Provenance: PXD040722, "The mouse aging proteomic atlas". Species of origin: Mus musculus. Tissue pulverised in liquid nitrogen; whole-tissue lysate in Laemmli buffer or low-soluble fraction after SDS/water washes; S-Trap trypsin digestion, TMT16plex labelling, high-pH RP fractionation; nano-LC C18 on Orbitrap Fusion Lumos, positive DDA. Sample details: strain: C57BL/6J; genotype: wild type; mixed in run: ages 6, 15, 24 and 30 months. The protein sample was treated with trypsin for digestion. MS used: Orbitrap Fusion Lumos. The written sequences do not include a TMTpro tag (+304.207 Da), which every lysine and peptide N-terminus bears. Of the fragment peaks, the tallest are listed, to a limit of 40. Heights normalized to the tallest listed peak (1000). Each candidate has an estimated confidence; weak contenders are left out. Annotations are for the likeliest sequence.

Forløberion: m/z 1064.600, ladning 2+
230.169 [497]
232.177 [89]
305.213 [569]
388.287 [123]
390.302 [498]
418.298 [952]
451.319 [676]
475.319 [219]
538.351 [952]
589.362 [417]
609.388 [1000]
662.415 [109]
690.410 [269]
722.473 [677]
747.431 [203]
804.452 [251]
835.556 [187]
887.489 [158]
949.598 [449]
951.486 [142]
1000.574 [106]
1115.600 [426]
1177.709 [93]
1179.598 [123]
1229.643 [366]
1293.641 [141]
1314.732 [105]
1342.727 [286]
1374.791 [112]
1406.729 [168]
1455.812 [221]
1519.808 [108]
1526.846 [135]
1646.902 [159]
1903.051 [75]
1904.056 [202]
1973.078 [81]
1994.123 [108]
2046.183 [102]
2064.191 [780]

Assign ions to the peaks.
[(305.213, "tag ion"), (390.302, "a1"), (418.298, "b1"), (451.319, "y1"), (475.319, "b2"), (538.351, "y2"), (589.362, "b3"), (609.388, "y3"), (662.415, "a4"), (690.410, "b4"), (722.473, "y4"), (747.431, "b5"), (804.452, "b6"), (835.556, "y5"), (887.489, "b7-CH4SO"), (949.598, "y6"), (951.486, "b7"), (1000.574, "b8-CH4SO"), (1115.600, "b9-CH4SO"), (1177.709, "y8"), (1179.598, "b9"), (1229.643, "b10-CH4SO"), (1293.641, "b10"), (1342.727, "b11-CH4SO"), (1374.791, "y11-CH4SO"), (1406.729, "b11"), (1455.812, "b12-CH4SO"), (1519.808, "b12"), (1526.846, "b13-CH4SO"), (1646.902, "y14-CH4SO")]

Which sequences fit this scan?
IGNTGGM(+15.99)LDNILASK
Chance of being right: 0.99